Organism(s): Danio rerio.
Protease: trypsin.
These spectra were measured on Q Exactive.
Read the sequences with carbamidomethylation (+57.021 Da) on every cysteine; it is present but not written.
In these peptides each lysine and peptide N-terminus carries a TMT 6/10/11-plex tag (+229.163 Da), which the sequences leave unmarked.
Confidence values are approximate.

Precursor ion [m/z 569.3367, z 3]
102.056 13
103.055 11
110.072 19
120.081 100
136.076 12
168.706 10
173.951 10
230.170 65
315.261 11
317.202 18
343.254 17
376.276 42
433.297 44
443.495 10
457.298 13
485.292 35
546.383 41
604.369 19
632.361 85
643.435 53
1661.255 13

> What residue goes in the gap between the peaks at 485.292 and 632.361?
The gap comes to 147.069. The residue that fits is phenylalanine (F), residue mass 147.068.

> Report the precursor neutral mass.
1704.988 Da, where the mass equals 3 times (m/z − 1.00728).

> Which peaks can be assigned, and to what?
  120.08 immonium F
  632.36 b(4)
  230.17 intact tag
  643.44 y(4)
  433.30 y(2)
  376.28 y(1)
  546.38 y(3)
  485.29 b(3)
  604.37 a(4)
  317.20 b(1)
  457.30 a(3)

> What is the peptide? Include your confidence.
- SPAFLGNFPLGK, probability 99%

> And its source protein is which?
Elongation factor 1-gamma (eef1g, Q6PE25), residues 46 to 57.

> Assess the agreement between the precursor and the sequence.
Expected m/z 569.3396; deviation -5.0 ppm.